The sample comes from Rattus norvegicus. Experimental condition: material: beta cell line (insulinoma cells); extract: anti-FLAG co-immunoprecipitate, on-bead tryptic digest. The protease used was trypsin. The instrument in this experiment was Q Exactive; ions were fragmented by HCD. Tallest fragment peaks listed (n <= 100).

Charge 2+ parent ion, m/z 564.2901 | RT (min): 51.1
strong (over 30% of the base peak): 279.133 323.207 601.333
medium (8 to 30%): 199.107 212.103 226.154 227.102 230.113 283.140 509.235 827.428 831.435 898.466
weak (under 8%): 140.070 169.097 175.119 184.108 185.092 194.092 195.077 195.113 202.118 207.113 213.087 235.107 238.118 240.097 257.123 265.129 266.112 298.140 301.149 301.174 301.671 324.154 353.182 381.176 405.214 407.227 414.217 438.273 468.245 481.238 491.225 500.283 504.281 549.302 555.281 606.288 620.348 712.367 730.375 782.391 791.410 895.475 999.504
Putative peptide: QTAPEPPKPY (prob. 99%)
Mods: none
Chemical formula: C52H78N12O16
Monoisotopic mass: 1126.5659 Da
Share of listed intensity explained: 84%
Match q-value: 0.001
Termini: one end was not made by the enzyme
Order not shown by the fragments: P9-Y10
Fragment annotation: 169.097 = internal-AP, 195.113 = internal-PP, 199.107 = internal-PE-CO, 202.118 = a2, 212.103 = b2-H2O, 213.087 = b2-NH3, 226.154 = internal-PK, 227.102 = internal-PE, 230.113 = b2, 279.133 = y2, 283.140 = b3-H2O, 298.140 = internal-APE, 301.149 = b3, 301.174 = y5++, 323.207 = internal-PPK, 324.154 = internal-PEP, 381.176 = b4-NH3, 405.214 = y7-H2O++, 407.227 = y3, 414.217 = y7++, 504.281 = y4, 509.235 = b5-H2O, 549.302 = internal-PEPPK, 555.281 = precursor-H2O++, 601.333 = y5, 606.288 = b6-H2O, 712.367 = y6-H2O, 730.375 = y6, 827.428 = y7, 831.435 = b8-H2O, 898.466 = y8, 999.504 = y9